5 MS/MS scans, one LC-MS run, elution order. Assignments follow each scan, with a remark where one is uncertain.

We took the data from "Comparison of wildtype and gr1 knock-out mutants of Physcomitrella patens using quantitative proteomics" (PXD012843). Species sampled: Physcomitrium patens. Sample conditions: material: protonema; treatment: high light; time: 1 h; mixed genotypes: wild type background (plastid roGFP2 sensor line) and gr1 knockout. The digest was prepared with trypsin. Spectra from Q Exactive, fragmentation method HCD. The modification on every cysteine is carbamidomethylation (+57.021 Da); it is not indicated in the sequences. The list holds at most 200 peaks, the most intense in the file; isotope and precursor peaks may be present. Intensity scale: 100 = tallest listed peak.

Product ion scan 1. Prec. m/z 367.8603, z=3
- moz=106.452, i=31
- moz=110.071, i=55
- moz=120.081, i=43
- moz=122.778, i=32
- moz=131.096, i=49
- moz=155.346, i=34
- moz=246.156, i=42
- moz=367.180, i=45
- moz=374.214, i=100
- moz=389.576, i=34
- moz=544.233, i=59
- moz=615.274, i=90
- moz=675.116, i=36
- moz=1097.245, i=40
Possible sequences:
#1 EREEALQAR (0.90)
Annotation: y2 = 246.156; y3 = 374.214; b4 = 544.233; b5 = 615.274

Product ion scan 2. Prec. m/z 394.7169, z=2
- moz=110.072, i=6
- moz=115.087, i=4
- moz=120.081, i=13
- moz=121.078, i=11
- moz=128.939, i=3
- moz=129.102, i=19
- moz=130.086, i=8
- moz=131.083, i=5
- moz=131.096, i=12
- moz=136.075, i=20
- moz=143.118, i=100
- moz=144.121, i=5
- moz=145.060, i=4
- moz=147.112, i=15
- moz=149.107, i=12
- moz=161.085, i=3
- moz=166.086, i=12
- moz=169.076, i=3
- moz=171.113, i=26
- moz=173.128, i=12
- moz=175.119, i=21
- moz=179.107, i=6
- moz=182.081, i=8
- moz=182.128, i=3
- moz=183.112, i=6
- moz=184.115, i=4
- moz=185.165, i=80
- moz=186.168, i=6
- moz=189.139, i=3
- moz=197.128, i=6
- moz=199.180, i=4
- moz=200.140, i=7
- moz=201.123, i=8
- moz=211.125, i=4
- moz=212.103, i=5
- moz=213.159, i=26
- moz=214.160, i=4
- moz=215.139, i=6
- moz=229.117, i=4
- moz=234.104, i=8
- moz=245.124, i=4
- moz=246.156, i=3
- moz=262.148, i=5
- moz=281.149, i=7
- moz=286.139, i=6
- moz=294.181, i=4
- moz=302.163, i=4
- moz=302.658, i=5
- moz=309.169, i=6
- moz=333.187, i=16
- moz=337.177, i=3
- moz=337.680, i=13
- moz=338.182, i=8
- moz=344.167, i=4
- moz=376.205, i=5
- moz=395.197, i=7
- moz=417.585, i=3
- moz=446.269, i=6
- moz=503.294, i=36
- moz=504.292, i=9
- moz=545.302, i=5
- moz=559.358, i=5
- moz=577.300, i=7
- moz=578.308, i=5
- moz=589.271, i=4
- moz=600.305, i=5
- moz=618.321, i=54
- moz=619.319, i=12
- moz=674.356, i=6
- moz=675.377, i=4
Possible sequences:
#1 GLDGLWK (0.75)
#2 none of these (0.25)
Annotation: y1-H2O = 129.102; y1-NH3 = 130.086; a2 = 143.118; a2 M+1 = 144.121; y1 = 147.112; b2 = 171.113; b3 = 286.139; y2 = 333.187; y3 = 446.269; y4 = 503.294; y4 M+1 = 504.292; y5-H2O = 600.305; y5 = 618.321; y5 M+1 = 619.319

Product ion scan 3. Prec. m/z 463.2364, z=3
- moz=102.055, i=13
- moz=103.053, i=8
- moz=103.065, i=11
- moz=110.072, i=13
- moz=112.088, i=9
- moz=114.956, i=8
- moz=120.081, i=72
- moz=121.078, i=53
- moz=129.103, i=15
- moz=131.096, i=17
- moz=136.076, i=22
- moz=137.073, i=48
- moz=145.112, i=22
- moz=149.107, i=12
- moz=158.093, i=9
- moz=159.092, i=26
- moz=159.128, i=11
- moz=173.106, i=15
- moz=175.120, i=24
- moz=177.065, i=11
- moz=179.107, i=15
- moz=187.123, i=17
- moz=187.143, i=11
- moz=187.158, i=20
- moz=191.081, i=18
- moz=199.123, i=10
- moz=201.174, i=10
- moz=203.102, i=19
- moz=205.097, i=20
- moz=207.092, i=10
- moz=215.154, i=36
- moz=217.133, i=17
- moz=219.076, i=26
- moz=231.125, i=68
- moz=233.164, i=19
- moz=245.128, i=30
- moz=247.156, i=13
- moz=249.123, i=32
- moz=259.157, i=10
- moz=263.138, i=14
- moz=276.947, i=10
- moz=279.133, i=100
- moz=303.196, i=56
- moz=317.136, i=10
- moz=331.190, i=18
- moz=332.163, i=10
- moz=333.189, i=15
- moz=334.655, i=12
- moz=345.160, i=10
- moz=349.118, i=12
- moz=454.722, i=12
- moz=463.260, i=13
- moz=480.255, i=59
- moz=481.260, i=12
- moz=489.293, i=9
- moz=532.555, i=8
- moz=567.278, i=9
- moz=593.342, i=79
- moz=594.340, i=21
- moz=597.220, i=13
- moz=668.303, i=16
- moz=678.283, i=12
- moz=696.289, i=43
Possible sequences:
#1 EEHSNVVIFTGR (0.85)
#2 none of these (0.15)
Annotation: a1 = 102.055; immonium H = 110.072; immonium R-NH3 = 112.088; immonium F = 120.081; y1-NH3 = 158.093; y1 = 175.120; y3 = 333.189; b8²⁺ = 454.722; y4 = 480.255; y4 M+1 = 481.260; y5 = 593.342; y5 M+1 = 594.340; b5 = 597.220; b6-H2O = 678.283; b6 = 696.289

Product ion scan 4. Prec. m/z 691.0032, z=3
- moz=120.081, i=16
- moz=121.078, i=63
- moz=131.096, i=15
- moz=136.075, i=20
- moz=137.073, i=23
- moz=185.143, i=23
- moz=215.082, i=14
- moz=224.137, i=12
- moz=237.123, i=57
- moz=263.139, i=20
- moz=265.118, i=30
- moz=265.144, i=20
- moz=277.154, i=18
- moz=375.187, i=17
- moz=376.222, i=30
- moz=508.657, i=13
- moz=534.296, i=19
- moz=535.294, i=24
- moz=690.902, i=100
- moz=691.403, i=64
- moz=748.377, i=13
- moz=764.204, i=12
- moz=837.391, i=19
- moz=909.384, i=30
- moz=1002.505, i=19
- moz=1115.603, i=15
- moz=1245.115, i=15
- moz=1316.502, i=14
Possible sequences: unassigned

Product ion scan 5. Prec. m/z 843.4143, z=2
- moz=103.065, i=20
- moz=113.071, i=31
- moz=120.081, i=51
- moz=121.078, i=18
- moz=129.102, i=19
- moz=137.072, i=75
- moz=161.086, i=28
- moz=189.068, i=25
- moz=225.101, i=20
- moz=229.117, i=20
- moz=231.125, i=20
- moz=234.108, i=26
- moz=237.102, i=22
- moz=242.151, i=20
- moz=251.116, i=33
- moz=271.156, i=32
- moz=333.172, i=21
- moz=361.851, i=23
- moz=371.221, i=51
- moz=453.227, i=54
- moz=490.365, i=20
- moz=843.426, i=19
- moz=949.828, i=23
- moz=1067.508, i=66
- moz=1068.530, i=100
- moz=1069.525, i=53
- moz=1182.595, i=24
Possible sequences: unassigned